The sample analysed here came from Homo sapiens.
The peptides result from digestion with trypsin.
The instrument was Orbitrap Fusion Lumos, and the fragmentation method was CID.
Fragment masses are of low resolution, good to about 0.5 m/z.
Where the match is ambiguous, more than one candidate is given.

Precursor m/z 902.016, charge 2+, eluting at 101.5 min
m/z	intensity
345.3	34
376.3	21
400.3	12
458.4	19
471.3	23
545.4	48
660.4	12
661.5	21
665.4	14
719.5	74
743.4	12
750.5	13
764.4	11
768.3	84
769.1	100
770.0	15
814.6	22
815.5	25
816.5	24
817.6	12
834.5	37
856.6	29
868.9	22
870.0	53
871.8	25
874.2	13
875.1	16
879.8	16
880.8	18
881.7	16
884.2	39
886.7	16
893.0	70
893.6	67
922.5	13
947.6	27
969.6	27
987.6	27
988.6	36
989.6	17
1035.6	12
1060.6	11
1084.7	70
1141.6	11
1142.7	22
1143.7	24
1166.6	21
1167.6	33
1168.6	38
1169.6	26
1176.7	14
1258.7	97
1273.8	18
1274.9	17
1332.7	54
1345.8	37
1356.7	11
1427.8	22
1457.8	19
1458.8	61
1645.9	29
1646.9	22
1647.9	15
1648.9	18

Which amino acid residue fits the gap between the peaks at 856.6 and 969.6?
The gap equals 113.0 and corresponds to leucine or isoleucine (L/I), which has a residue mass of 113.1.

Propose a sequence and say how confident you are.
[TMT6plex]-DLSPTLIDNSAAK[TMT6plex]
Estimated confidence: secure, 99%
Could also be: n/a

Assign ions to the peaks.
  1258.7 y10
  719.5 y5
  893.0 precursor-H2O++
  1084.7 b8
  1458.8 y12
  545.4 b3
  1345.8 y11
  834.5 y6
  345.3 b1
  856.6 b6
  969.6 b7
  947.6 y7
  1143.7 y9-H2O
  1427.8 b12
  376.3 y1
  458.4 b2
  743.4 b5
  1060.6 y8
  1356.7 b11

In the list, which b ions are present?
b1, b2, b3, b5, b6, b7, b8, b11 and b12.